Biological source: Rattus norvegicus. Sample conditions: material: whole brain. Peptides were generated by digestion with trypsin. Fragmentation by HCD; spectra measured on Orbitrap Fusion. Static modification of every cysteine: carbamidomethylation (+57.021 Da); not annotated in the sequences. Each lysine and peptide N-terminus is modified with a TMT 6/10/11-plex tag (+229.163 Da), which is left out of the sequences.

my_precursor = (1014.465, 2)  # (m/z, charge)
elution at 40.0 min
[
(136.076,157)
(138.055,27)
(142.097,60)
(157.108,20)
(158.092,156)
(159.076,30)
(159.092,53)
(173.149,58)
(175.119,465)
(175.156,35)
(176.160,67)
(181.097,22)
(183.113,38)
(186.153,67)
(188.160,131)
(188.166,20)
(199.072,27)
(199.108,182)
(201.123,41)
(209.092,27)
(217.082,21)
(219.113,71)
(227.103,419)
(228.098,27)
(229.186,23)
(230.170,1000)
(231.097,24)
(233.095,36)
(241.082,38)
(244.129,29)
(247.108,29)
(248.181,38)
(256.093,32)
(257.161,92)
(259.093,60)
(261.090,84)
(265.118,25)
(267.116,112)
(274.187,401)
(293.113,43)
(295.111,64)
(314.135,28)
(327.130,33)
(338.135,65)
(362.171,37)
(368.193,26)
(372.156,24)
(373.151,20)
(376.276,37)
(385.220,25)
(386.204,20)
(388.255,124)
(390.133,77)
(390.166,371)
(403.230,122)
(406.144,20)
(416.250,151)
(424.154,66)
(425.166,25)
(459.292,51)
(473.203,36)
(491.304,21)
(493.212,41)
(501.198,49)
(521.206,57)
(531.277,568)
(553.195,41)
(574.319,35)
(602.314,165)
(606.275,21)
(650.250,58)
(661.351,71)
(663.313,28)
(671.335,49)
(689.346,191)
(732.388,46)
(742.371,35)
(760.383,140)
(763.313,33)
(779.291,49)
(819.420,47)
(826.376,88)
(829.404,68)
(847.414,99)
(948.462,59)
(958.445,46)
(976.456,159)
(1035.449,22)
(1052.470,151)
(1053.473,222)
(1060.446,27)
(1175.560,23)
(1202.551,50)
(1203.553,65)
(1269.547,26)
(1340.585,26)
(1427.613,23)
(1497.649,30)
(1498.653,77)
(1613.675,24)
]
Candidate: WDASASEPEYMEEVR
Match probability: 0.99
Calculated mass: 2026.9145 Da; Matched intensity: 80%; Bond coverage: 12 of 14; Protein: Mitofusin-2 (Mfn2, Q8R500); Protein's organism: Rattus norvegicus; Stretches of unproven order: P8-E9, M11-E12
Fragment assignments: Y immonium (136.076) | y1-H2O (157.108) | y1-NH3 (158.092) | internal-AS (159.076) | W immonium (159.092) | y1 (175.119) | internal-SE-H2O (199.072) | internal-EP-CO (199.108) | internal-EP-H2O (209.092) | internal-SE (217.082) | internal-EP (227.103) | whole tag (230.170) | internal-EE-CO (231.097) | internal-ME-CO (233.095) | internal-EE-H2O (241.082) | y2-NH3 (257.161) | internal-EE (259.093) | internal-ME (261.090) | internal-EY-CO (265.118) | internal-YM-CO (267.116) | y2 (274.187) | internal-EY (293.113) | internal-YM (295.111) | internal-SEP (314.135) | internal-PEY-H2O (372.156) | y3-H2O (385.220) | y3-NH3 (386.204) | a1 (388.255) | internal-MEE (390.133) | internal-PEY (390.166) | y3 (403.230) | internal-EYM-H2O (406.144) | b1 (416.250) | internal-EYM (424.154) | internal-PEYM (521.206) | b2 (531.277) | internal-EYME (553.195) | a3 (574.319) | b3 (602.314) | internal-PEYME (650.250) | a4 (661.351) | y5 (663.313) | b4-H2O (671.335) | b4 (689.346) | a5 (732.388) | b5-H2O (742.371) | b5 (760.383) | internal-PEYMEE (779.291) | a6 (819.420) | y6 (826.376) | b6-H2O (829.404) | b6 (847.414) | a7 (948.462) | b7-H2O (958.445) | b7 (976.456) | y8-NH3 (1035.449) | y8 (1052.470) | b9 (1202.551) | b9 13C (1203.553) | y13 (1497.649)